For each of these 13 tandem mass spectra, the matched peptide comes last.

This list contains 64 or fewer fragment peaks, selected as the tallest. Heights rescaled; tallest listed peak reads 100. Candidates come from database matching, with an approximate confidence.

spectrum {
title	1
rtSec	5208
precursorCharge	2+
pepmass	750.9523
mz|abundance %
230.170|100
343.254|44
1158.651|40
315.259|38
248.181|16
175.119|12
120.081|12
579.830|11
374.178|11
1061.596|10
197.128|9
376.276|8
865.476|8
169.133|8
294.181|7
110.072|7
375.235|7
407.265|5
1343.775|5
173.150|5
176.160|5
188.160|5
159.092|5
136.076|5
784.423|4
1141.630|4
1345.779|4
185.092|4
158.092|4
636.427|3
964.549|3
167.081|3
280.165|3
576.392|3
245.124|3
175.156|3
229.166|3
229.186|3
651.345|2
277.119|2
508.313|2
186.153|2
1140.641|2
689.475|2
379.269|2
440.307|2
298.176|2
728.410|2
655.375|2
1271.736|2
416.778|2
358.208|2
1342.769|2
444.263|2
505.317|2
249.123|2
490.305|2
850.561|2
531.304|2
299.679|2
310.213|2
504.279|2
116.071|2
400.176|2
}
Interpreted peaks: {"120.08": "F immonium", "158.09": "y1-NH3", "169.13": "internal PV-CO", "175.12": "y1", "197.13": "internal PV", "230.17": "tag ion", "245.12": "y2-NH3", "249.12": "internal TF", "277.12": "internal FE", "294.18": "internal PPV", "310.21": "internal PVL", "315.26": "a1", "343.25": "b1", "358.21": "y3-NH3", "375.24": "y3", "407.27": "internal PPVL", "440.31": "b2", "504.28": "y4", "508.31": "internal PPVLT", "531.30": "y9²⁺", "579.83": "y10²⁺", "636.43": "b4", "651.35": "y5", "850.56": "b6", "865.48": "y7", "964.55": "y8", "1061.60": "y9", "1140.64": "y10-H2O", "1141.63": "y10-NH3", "1158.65": "y10"}
Sequence: [+229.1629]-LPPVLTFELSR
Match confidence: 0.99
Calculated mass: 1499.8915 Da
Precursor mass error: -0.9 ppm
Cleavages seen: 8 of 10
Precursor neutral mass: 1499.890 Da
Residues the ladder does not order: L5-T6, L9-S10

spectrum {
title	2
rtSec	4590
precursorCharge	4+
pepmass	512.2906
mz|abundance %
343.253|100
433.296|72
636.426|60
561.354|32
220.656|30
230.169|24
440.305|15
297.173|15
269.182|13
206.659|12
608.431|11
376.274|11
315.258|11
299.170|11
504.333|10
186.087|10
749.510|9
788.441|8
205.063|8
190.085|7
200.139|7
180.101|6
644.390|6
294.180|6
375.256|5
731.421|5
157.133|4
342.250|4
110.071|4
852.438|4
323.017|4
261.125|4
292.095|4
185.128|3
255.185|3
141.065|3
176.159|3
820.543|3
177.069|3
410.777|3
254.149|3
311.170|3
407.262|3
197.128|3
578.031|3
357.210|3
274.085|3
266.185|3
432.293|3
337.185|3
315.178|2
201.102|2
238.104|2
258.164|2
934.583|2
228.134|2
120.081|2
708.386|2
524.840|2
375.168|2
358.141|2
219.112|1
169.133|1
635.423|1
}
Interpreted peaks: {"157.13": "internal LA-CO", "169.13": "internal PV-CO", "177.07": "internal M[+15.9949]G-CO", "185.13": "internal LA", "186.09": "internal AN", "197.13": "internal PV", "200.14": "internal NL-CO", "205.06": "internal M[+15.9949]G", "228.13": "internal NL", "230.17": "tag ion", "261.13": "internal LM[+15.9949]", "274.09": "internal M[+15.9949]GS-H2O", "292.10": "internal M[+15.9949]GS", "294.18": "internal PPV", "299.17": "internal LAN", "315.26": "a1", "343.25": "b1", "375.17": "internal NLM[+15.9949]", "376.27": "y1", "407.26": "internal PPVL", "433.30": "y2", "440.31": "b2", "504.33": "y3", "561.35": "y4", "608.43": "a4", "636.43": "b4", "644.39": "y5-CH4SO", "708.39": "y5", "731.42": "y6-CH4SO", "749.51": "b5", "788.44": "y7-CH4SO", "820.54": "b6", "852.44": "y7", "934.58": "b7"}
Sequence: [+229.1629]-LPPVLANLM[+15.9949]GSM[+15.9949]GAGK[+229.1629]
Match confidence: 0.99
Calculated mass: 2045.1419 Da
Precursor mass error: -4.2 ppm
Cleavages seen: 12 of 15
Precursor neutral mass: 2045.133 Da
Residues the ladder does not order: P3-V4, L8-M9, G10-S11

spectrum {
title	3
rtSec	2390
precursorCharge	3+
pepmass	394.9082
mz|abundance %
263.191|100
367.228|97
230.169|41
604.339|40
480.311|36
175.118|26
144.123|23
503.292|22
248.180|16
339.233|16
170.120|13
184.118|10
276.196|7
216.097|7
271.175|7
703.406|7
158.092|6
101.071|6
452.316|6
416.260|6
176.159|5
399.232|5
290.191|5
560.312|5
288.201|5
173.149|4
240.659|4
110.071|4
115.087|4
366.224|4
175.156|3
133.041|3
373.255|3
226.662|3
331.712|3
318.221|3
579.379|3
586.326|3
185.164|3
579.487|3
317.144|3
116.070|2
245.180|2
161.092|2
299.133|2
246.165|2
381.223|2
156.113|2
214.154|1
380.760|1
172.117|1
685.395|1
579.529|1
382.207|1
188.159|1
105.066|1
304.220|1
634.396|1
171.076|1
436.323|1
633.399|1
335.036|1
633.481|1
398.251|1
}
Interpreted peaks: {"101.07": "Q immonium", "110.07": "H immonium", "158.09": "y1-NH3", "175.12": "y1", "184.12": "b1²⁺", "216.10": "internal SQ", "230.17": "tag ion", "240.66": "b2²⁺", "271.18": "y2-NH3", "288.20": "y2", "290.19": "b3²⁺", "299.13": "internal TSQ-H2O", "317.14": "internal TSQ", "331.71": "b4-H2O²⁺", "339.23": "a1", "367.23": "b1", "398.25": "y3-H2O", "399.23": "y3-NH3", "416.26": "y3", "452.32": "a2", "480.31": "b2", "503.29": "y4", "579.38": "b3", "586.33": "y5-H2O", "604.34": "y5", "685.40": "y6-H2O", "703.41": "y6"}
Sequence: [+229.1629]-HLVTSQIR
Match confidence: 0.99
Calculated mass: 1181.7083 Da
Precursor mass error: -4.7 ppm
Cleavages seen: 7 of 7
Precursor neutral mass: 1181.703 Da
Residues the ladder does not order: none

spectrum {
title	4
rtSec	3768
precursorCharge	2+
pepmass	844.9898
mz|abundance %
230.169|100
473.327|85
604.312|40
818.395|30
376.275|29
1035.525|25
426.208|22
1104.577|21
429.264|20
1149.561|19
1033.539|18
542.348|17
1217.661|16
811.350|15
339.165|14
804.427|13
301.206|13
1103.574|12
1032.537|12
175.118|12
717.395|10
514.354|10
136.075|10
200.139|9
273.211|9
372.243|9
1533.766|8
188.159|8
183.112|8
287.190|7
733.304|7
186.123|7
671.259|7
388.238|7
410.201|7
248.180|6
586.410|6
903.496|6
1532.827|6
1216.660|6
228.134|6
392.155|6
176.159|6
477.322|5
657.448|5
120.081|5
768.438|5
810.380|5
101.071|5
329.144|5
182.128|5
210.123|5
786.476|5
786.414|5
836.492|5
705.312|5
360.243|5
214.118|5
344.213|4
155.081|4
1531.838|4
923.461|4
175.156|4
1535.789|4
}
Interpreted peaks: {"230.17": "tag ion", "287.19": "b1", "360.24": "a2", "376.28": "y1", "388.24": "b2", "473.33": "y2", "586.41": "y3", "604.31": "b4", "657.45": "y4", "717.40": "b5", "786.41": "b6-H2O", "804.43": "b6", "903.50": "b7", "1032.54": "b8", "1103.57": "b9", "1216.66": "b10"}
Sequence: [+229.1629]-GTTDLSVEALPK[+229.1629]
Match confidence: 0.99
Calculated mass: 1687.9762 Da
Precursor mass error: -6.6 ppm
Cleavages seen: 10 of 11
Precursor neutral mass: 1687.965 Da
Residues the ladder does not order: T3-D4

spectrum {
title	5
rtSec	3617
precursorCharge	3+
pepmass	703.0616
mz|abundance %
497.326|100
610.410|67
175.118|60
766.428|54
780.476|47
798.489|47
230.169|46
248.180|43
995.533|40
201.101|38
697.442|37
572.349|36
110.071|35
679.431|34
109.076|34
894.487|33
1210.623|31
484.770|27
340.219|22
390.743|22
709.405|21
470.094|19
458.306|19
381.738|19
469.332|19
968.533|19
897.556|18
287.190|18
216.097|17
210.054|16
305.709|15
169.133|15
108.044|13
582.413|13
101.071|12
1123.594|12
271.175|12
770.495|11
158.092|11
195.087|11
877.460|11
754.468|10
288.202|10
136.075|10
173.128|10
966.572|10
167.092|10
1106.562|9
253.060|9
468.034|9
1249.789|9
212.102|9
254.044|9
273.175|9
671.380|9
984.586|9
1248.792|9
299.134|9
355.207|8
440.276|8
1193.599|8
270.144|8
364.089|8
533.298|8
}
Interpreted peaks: {"101.07": "Q immonium", "110.07": "H immonium", "158.09": "y1-NH3", "167.09": "internal GH-CO", "175.12": "y1", "195.09": "internal GH", "216.10": "internal SQ", "230.17": "tag ion", "271.18": "y2-NH3", "287.19": "b1", "288.20": "y2", "355.21": "y6²⁺", "458.31": "y4", "469.33": "a3", "497.33": "b3", "572.35": "y5", "582.41": "a4", "610.41": "b4", "679.43": "b5-H2O", "697.44": "b5", "709.41": "y6", "766.43": "y7", "770.50": "a6", "780.48": "b6-H2O", "798.49": "b6", "877.46": "y8-NH3", "894.49": "y8", "897.56": "b7", "966.57": "b8-H2O", "984.59": "b8", "995.53": "y9", "1106.56": "y10-NH3", "1123.59": "y10", "1193.60": "y11-NH3", "1210.62": "y11"}
Sequence: [+229.1629]-GPLLSTVSQTQGHNAVLR
Match confidence: 0.99
Calculated mass: 2106.1748 Da
Precursor mass error: -5.6 ppm
Cleavages seen: 15 of 17
Precursor neutral mass: 2106.163 Da
Residues the ladder does not order: P2-L3, A15-V16

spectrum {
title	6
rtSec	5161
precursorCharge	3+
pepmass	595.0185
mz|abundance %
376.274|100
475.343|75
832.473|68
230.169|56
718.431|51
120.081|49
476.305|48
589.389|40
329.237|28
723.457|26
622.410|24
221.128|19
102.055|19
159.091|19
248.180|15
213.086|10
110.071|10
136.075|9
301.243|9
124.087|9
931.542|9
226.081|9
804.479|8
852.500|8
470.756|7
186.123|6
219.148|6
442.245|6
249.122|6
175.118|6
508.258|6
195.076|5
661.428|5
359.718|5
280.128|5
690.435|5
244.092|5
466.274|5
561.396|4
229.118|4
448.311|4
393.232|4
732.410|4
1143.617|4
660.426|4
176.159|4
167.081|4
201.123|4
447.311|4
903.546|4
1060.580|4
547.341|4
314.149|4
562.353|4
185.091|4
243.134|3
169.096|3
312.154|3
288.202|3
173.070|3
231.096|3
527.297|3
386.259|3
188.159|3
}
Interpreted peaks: {"102.06": "E immonium", "120.08": "F immonium", "201.12": "internal VE-CO", "213.09": "internal ET-H2O", "221.13": "internal TF-CO", "226.08": "internal EN-H2O", "229.12": "internal VE", "230.17": "tag ion", "231.10": "internal ET", "243.13": "internal LE", "244.09": "internal EN", "249.12": "internal TF", "301.24": "a1", "329.24": "b1", "376.27": "y1", "448.31": "a2", "475.34": "y2", "476.31": "b2", "561.40": "a3", "589.39": "b3", "622.41": "y3", "690.44": "a4", "718.43": "b4", "723.46": "y4", "804.48": "a5", "832.47": "b5", "852.50": "y5", "903.55": "a6", "931.54": "b6", "1060.58": "b7", "1143.62": "b8-H2O"}
Sequence: [+229.1629]-VFLENVETFVK[+229.1629]
Match confidence: 0.99
Calculated mass: 1782.0333 Da
Precursor mass error: +0.2 ppm
Cleavages seen: 10 of 10
Precursor neutral mass: 1782.034 Da
Residues the ladder does not order: none

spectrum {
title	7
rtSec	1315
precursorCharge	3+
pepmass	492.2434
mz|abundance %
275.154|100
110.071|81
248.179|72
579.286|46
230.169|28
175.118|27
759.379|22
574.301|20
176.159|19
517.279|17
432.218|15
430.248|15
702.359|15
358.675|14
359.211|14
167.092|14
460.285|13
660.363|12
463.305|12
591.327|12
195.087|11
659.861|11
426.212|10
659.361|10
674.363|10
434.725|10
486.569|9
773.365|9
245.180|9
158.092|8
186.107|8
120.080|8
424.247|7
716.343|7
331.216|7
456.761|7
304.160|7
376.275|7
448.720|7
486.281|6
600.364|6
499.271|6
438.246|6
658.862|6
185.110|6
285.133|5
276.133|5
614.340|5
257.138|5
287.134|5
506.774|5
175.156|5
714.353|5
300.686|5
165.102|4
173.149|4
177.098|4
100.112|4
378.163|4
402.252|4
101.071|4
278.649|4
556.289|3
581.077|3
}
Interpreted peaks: {"101.07": "Q immonium", "110.07": "H immonium", "120.08": "F immonium", "158.09": "y1-NH3", "167.09": "internal GH-CO", "175.12": "y1", "195.09": "internal GH", "230.17": "tag ion", "257.14": "internal HF-CO", "276.13": "internal FQ", "285.13": "internal HF", "287.13": "y2-NH3", "304.16": "y2", "331.22": "a1", "358.68": "y5²⁺", "359.21": "b1", "402.25": "a2", "430.25": "b2", "432.22": "y3", "448.72": "b7²⁺", "486.57": "precursor-NH3³⁺", "499.27": "b3-H2O", "517.28": "b3", "556.29": "b4-H2O", "574.30": "b4", "579.29": "y4", "674.36": "a5", "702.36": "b5", "716.34": "y5", "759.38": "b6", "773.37": "y6"}
Sequence: [+229.1629]-EASGQGHFQER
Match confidence: 0.99
Calculated mass: 1473.7163 Da
Precursor mass error: -5.4 ppm
Cleavages seen: 10 of 10
Precursor neutral mass: 1473.708 Da
Residues the ladder does not order: none

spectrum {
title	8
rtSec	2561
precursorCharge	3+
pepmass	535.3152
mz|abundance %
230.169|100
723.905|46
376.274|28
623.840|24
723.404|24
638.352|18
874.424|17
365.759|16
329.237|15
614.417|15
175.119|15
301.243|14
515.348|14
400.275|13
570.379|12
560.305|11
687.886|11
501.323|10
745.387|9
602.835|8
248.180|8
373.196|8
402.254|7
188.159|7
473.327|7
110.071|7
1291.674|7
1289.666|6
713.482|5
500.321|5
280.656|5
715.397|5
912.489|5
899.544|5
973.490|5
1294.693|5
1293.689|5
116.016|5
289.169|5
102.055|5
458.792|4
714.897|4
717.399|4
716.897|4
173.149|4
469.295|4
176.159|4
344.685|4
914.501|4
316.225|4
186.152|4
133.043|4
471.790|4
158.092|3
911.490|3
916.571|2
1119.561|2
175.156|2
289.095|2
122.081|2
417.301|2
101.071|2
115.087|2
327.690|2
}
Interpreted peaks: {"101.07": "Q immonium", "102.06": "E immonium", "133.04": "C(cam) immonium", "230.17": "tag ion", "301.24": "a1", "316.23": "y3²⁺", "329.24": "b1", "365.76": "y4²⁺", "376.27": "y1", "400.28": "b2", "458.79": "y6²⁺", "515.35": "y2-NH3", "560.31": "b3", "602.84": "y8²⁺", "614.42": "y3-NH3", "638.35": "y9²⁺", "713.48": "y4-NH3", "745.39": "b5", "874.42": "b6", "899.54": "y6-NH3", "916.57": "y6", "973.49": "b7"}
Sequence: [+229.1629]-VAC[+57.0215]QGEVVRK[+229.1629]
Match confidence: 0.99
Calculated mass: 1602.9281 Da
Precursor mass error: -2.7 ppm
Cleavages seen: 8 of 9
Precursor neutral mass: 1602.924 Da
Residues the ladder does not order: V8-R9

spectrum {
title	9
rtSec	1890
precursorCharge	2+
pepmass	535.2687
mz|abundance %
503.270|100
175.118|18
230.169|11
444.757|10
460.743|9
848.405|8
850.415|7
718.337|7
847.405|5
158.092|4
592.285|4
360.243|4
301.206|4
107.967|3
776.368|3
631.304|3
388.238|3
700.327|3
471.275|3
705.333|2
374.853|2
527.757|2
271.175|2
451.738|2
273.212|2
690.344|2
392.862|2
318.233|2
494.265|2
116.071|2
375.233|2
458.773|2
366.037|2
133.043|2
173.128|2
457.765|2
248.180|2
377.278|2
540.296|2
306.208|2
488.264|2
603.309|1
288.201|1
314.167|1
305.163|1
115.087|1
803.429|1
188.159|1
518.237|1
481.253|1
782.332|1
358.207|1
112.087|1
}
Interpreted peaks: {"112.09": "R-NH3 immonium", "133.04": "C(cam) immonium", "158.09": "y1-NH3", "175.12": "y1", "230.17": "tag ion", "271.18": "y2-NH3", "273.21": "a1", "288.20": "y2", "301.21": "b1", "358.21": "y3-NH3", "360.24": "a2", "375.23": "y3", "388.24": "b2", "471.28": "b3-CH4SO", "503.27": "precursor-CH4SO²⁺", "518.24": "y4-NH3", "631.30": "b4-CH4SO", "705.33": "y6-CH4SO", "718.34": "b5-CH4SO", "782.33": "b5"}
Sequence: [+229.1629]-ASM[+15.9949]C[+57.0215]SIR
Match confidence: 0.98
Calculated mass: 1068.5259 Da
Precursor mass error: -2.8 ppm
Cleavages seen: 5 of 6
Precursor neutral mass: 1068.523 Da
Residues the ladder does not order: M3-C4

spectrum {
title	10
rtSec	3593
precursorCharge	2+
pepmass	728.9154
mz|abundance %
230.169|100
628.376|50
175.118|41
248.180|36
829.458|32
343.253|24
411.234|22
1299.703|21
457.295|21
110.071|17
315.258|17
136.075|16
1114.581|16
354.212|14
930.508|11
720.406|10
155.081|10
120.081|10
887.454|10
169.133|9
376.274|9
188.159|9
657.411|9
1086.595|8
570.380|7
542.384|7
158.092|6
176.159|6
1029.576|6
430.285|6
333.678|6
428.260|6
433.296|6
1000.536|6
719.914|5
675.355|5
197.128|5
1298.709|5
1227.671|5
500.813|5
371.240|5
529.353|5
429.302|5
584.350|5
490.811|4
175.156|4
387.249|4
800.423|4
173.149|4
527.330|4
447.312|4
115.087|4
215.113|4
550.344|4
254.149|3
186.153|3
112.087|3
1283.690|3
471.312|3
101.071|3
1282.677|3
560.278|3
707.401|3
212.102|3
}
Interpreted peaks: {"112.09": "R-NH3 immonium", "155.08": "internal GP", "158.09": "y1-NH3", "169.13": "internal PV-CO", "175.12": "y1", "197.13": "internal PV", "230.17": "tag ion", "254.15": "internal VGP", "315.26": "a1", "343.25": "b1", "354.21": "y3-NH3", "371.24": "y3", "411.23": "y4-NH3", "428.26": "y4", "429.30": "a2", "457.30": "b2", "527.33": "y5", "542.38": "a3", "570.38": "b3", "628.38": "y6", "657.41": "b4", "719.91": "precursor-H2O²⁺", "720.41": "precursor-NH3²⁺", "800.42": "y8", "829.46": "b6", "887.45": "y9", "930.51": "b7", "1000.54": "y10", "1029.58": "b8", "1086.60": "b9", "1114.58": "y11"}
Sequence: [+229.1629]-LNLSGDTVGPVR
Match confidence: 0.99
Calculated mass: 1455.8248 Da
Precursor mass error: -5.9 ppm
Cleavages seen: 9 of 11
Precursor neutral mass: 1455.816 Da
Residues the ladder does not order: G5-D6, P10-V11

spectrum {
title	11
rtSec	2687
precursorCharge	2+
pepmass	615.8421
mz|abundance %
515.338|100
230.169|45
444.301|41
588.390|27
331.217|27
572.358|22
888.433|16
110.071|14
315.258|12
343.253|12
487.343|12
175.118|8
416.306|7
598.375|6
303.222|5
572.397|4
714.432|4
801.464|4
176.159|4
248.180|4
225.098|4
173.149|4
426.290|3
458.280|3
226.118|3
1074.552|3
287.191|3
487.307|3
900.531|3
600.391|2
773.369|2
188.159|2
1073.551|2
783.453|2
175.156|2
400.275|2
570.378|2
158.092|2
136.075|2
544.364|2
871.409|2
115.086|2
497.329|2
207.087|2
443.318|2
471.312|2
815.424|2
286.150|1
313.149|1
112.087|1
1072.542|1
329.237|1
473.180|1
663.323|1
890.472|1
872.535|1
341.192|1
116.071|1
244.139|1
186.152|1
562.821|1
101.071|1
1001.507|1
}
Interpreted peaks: {"101.07": "Q immonium", "112.09": "R-NH3 immonium", "158.09": "y1-NH3", "175.12": "y1", "230.17": "tag ion", "286.15": "y2-NH3", "315.26": "a1", "343.25": "b1", "663.32": "y5", "773.37": "y6-H2O", "815.42": "b5", "871.41": "y7-NH3", "888.43": "y7"}
Sequence: [+229.1629]-IPQSC[+57.0215]IQR
Match confidence: 0.90
Calculated mass: 1229.6753 Da
Precursor mass error: -4.6 ppm
Cleavages seen: 4 of 7
Precursor neutral mass: 1229.670 Da
Residues the ladder does not order: P2-Q3, S4-C5, I6-Q7

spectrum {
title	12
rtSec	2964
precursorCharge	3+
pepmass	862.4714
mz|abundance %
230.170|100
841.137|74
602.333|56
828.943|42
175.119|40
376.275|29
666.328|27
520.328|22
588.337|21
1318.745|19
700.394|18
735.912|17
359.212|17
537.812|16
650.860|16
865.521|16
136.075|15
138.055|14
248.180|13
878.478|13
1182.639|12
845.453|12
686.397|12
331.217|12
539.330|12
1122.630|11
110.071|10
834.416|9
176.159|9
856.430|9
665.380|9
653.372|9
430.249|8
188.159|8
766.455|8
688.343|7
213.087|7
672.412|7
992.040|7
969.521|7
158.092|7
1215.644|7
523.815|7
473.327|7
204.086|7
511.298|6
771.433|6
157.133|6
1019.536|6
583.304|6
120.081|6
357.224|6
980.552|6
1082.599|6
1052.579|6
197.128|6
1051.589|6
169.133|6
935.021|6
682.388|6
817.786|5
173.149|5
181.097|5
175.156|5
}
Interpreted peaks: {"158.09": "y1-NH3", "175.12": "y1", "230.17": "tag ion", "331.22": "a1", "359.21": "b1", "430.25": "b2", "537.81": "b6²⁺", "539.33": "y5-CH4SO", "602.33": "b7²⁺", "650.86": "b8²⁺", "653.37": "y6-CH4SO", "700.39": "b9²⁺", "735.91": "b10²⁺", "766.46": "y7-CH4SO", "771.43": "b11²⁺", "828.94": "b12²⁺", "841.14": "precursor-CH4SO³⁺", "865.52": "y8-CH4SO", "878.48": "b13²⁺", "935.02": "b14²⁺", "980.55": "y9-CH4SO", "992.04": "b15²⁺", "1051.59": "y10-CH4SO", "1122.63": "y11-CH4SO", "1318.75": "y13-CH4SO"}
Sequence: [+229.1629]-EAGTK[+229.1629]EEPVAADVINPM[+15.9949]ALR
Match confidence: 0.99
Calculated mass: 2584.3936 Da
Precursor mass error: -0.5 ppm
Cleavages seen: 13 of 19
Precursor neutral mass: 2584.392 Da
Residues the ladder does not order: G3-E6, P16-L19

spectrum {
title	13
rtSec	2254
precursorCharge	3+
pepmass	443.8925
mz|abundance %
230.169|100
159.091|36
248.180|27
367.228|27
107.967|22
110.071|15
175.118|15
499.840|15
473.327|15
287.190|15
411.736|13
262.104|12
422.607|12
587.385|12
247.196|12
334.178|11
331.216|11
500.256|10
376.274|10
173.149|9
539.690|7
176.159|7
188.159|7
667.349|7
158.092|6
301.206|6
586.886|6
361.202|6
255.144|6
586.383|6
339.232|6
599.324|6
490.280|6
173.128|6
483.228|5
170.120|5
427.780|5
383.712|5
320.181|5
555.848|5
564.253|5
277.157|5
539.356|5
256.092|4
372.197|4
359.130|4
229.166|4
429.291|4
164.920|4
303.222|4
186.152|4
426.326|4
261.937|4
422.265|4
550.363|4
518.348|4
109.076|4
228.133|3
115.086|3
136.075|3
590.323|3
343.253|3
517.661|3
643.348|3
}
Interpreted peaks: {"110.07": "H immonium", "158.09": "y1-NH3", "159.09": "W immonium", "175.12": "y1", "230.17": "tag ion", "277.16": "b2²⁺", "334.18": "b3²⁺", "339.23": "a1", "367.23": "b1", "372.20": "y3-CH4SO", "383.71": "b4²⁺", "500.26": "y4-CH4SO", "564.25": "y4", "599.32": "y5-CH4SO", "667.35": "b3"}
Sequence: [+229.1629]-HWNVQM[+15.9949]NR
Match confidence: 0.99
Calculated mass: 1328.6611 Da
Precursor mass error: -4.1 ppm
Cleavages seen: 5 of 7
Precursor neutral mass: 1328.656 Da
Residues the ladder does not order: Q5-N7

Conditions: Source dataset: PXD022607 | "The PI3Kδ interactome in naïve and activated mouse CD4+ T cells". Sample: Mus musculus. Recorded for this sample: material: CD4+ T cell blasts; extract: streptavidin affinity purification; mixed: p110δ-AviTag vs control pull-down, unstimulated vs TCR-stimulated. Protease used: trypsin. The fragmentation method was HCD, and the measurements were made on Q Exactive Plus.